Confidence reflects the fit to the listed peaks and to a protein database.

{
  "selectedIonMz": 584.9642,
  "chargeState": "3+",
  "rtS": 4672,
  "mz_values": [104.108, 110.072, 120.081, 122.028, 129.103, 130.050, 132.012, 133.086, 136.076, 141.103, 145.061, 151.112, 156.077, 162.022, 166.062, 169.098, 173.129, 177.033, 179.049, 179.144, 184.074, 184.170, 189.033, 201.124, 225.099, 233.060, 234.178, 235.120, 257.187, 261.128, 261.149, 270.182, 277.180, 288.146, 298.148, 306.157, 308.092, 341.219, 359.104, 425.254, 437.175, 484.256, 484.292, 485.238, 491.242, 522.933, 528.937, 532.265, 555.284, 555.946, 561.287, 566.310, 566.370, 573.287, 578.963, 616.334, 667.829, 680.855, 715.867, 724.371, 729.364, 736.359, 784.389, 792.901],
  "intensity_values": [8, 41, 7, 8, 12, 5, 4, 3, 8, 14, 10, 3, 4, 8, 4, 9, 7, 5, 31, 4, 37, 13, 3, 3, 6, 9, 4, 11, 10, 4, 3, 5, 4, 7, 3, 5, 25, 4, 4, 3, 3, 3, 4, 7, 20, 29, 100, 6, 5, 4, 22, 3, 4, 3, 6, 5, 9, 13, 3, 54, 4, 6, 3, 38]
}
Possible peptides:
#1 APHSEQMRESLAQRL	probable
Formula: C72H121N25O24S; Calculated mass: 1751.8737 Da; Error: -1.7 ppm; Share of listed intensity explained: 45%; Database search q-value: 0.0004; Taxon: Mus musculus; Precursor neutral mass: 1751.871 Da; Order taken from the database: Q6-L15
Peak annotations:
ion	m/z
y10^2+	616.334
y11^2+ +E	680.855
y12^2+ +S	724.371
y13^2+ +H	792.901
y13^3+	528.937
y14^3+ +P	561.287
b2 +AP	169.098
b3 +H	306.157
y13-NH3^2+	784.389
b3-H2O	288.146
a2	141.103
precursor-H2O^3+	578.963
Imm-H	110.072

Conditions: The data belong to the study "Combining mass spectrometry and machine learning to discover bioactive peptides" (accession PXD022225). The sample originates from Mus musculus. Which protease was used? None; the peptides were measured undigested. MS2 fragmentation method: HCD.